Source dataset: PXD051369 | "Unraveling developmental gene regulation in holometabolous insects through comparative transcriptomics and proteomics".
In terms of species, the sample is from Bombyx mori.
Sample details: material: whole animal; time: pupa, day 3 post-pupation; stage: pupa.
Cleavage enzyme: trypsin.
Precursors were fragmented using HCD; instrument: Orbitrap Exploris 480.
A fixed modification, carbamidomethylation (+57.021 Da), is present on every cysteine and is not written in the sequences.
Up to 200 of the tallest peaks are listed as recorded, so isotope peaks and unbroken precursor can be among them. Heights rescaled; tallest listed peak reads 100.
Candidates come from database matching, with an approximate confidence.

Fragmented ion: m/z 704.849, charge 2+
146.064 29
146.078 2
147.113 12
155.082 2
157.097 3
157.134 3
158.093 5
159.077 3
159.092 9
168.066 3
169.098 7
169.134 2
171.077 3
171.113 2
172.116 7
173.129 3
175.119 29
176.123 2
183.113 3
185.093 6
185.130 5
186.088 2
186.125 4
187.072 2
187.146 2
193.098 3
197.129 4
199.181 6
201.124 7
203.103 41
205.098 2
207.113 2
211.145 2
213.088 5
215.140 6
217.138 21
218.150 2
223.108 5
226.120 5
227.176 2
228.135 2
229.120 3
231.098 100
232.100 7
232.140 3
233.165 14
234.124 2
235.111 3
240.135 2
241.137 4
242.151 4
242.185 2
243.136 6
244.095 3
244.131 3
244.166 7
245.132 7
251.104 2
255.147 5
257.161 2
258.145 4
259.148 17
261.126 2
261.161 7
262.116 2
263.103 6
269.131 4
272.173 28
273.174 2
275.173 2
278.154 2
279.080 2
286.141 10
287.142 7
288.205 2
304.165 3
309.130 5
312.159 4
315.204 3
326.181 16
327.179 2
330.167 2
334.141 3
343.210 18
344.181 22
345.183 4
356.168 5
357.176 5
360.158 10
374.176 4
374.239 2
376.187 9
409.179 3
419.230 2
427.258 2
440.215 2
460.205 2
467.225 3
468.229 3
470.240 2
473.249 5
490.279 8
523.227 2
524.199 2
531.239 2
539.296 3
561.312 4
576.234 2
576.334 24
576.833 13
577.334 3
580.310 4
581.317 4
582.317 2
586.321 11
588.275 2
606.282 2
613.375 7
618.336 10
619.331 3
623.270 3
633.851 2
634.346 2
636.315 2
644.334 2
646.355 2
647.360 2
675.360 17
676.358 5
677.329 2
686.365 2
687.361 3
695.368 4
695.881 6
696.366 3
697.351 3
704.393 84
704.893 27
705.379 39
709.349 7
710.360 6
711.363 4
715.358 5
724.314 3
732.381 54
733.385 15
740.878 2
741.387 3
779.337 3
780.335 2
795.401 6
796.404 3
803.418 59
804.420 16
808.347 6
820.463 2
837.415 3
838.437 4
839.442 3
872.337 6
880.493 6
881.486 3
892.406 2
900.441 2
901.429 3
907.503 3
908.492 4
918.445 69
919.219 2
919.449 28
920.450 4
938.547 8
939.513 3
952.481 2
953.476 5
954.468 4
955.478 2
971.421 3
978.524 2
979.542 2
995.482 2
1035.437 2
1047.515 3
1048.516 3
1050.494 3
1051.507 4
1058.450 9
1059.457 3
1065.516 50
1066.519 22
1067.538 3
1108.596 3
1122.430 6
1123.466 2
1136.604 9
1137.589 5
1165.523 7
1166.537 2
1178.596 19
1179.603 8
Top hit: TELFDAGGGAFPAR
Reliability: 98%
Alternative assignments: none
Formula: C63H93N17O20
Matched intensity: 47%
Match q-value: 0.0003
Precursor neutral mass: 1407.683 Da
Peak identities: 175.119 y1, 343.210 y3, 490.279 y4, 561.312 y5, 618.336 y6, 675.360 y7, 732.381 y8, 803.418 y9, 918.445 y10, 1065.516 y11, 1178.596 y12, 231.098 b2, 344.181 b3, 606.282 b5, 158.093 y1-NH3, 326.181 y3-NH3, 715.358 y8-NH3, 900.441 y10-H2O, 901.429 y10-NH3, 1047.515 y11-H2O, 213.088 b2-H2O, 588.275 b5-H2O, 203.103 a2, 159.077 DA-CO internal, 169.098 PA internal, 186.088 AGG internal, 187.072 DA internal, 215.140 EL-CO internal, 233.165 LF-CO internal, 235.111 FD-CO internal, 243.136 EL internal, 244.095 DAG internal, 261.161 LF internal, 263.103 FD internal, 334.141 FDA internal, 376.187 LFD internal, 176.123 y1 13C, 232.100 b2 13C, 345.183 b3 13C, 676.358 y7 13C, 733.385 y8 13C, 804.420 y9 13C, 919.449 y10 13C, 920.450 y10 13C2, 1048.516 y11-H2O 13C, 1066.519 y11 13C, 1179.603 y12 13C